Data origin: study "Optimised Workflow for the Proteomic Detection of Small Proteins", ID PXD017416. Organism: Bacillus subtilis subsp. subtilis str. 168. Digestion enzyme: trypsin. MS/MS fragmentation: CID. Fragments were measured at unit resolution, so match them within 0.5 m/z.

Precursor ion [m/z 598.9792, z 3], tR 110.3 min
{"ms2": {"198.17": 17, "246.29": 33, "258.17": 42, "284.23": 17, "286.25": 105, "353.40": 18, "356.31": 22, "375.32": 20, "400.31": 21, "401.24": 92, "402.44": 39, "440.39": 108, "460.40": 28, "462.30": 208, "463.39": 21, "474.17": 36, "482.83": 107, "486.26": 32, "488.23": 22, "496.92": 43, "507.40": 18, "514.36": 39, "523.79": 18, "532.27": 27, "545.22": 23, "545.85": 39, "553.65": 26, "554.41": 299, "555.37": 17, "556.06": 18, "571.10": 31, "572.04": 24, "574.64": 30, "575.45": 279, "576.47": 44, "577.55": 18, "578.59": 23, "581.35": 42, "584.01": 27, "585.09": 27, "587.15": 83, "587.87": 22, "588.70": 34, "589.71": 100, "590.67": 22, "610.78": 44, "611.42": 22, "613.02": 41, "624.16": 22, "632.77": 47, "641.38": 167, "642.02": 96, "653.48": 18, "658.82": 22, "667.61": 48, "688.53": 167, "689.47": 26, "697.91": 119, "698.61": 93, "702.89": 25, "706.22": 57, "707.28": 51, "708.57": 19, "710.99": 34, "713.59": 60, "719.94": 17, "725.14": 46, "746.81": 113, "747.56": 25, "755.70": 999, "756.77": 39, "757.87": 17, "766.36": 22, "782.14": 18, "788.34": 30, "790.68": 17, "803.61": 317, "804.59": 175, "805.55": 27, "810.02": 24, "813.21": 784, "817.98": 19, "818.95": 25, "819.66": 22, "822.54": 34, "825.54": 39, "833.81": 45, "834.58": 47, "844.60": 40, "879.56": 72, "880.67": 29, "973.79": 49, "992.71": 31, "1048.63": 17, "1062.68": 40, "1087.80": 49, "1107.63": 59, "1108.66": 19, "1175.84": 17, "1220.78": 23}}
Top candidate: (cam)-LDDIGHNGLDLISEVK
Confidence: medium, 80%
Not ruled out: n/a
Labelled peaks:
m/z 755.70: y14^2
m/z 813.21: y15^2
m/z 803.61: y7
m/z 554.41: b10^2
m/z 575.45: y5
m/z 462.30: y4
m/z 804.59: y7 M+1
m/z 641.38: y12^2
m/z 688.53: y6
m/z 697.91: y13^2
m/z 746.81: y14-H2O^2 or y14-NH3^2
m/z 440.39: b8^2
m/z 286.25: b2
m/z 401.24: b3
m/z 879.56: b8
m/z 1107.63: b10
m/z 1087.80: y10
m/z 973.79: y9
m/z 667.61: b12^2
m/z 576.47: y5 M+1
m/z 496.92: b9^2
m/z 613.02: y11^2
m/z 514.36: b4
m/z 710.99: b13^2
m/z 822.54: b7
m/z 246.29: y2
m/z 992.71: b9
m/z 880.67: b8 M+1
m/z 689.47: y6 M+1
m/z 1220.78: b11
m/z 463.39: y4 M+1
m/z 375.32: y3
m/z 1108.66: b10 M+1